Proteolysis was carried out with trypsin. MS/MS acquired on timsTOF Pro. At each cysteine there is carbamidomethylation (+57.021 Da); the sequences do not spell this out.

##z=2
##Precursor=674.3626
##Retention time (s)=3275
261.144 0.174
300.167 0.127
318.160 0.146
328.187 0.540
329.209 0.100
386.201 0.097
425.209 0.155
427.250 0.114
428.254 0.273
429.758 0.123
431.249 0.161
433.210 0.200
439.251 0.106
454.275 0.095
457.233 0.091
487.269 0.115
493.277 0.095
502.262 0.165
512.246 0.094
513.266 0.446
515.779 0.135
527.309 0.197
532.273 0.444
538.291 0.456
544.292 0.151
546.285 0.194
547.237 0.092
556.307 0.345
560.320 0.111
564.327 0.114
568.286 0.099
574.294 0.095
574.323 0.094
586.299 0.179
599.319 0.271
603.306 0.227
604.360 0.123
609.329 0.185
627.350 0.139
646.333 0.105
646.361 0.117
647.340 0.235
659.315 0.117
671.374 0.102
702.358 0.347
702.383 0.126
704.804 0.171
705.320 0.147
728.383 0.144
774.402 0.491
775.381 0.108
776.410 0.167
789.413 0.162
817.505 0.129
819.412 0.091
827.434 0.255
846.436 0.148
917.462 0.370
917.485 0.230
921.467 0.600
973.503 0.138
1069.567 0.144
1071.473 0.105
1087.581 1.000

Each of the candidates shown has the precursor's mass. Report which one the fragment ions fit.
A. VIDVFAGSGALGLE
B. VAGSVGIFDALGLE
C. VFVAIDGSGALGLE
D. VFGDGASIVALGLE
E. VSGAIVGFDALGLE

VIDVFAGSGALGLE, candidate A. The matched b and y ions number 13 for A, 6 for B, 9 for C, 6 for D and 8 for E.

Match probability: 99%
Fragment assignments: b12 = 1087.581; y10 = 921.467; b3 = 328.187; y9 = 774.402; b10 = 917.462; b5-H2O = 556.307; internal DVFA = 433.210; y2 = 261.144; b8 = 789.413; y4 = 431.249; b9 = 846.436; b12-H2O = 1069.567; b6-H2O = 627.350; b7 = 702.383; b4 = 427.250; y7 = 646.333; b5 = 574.323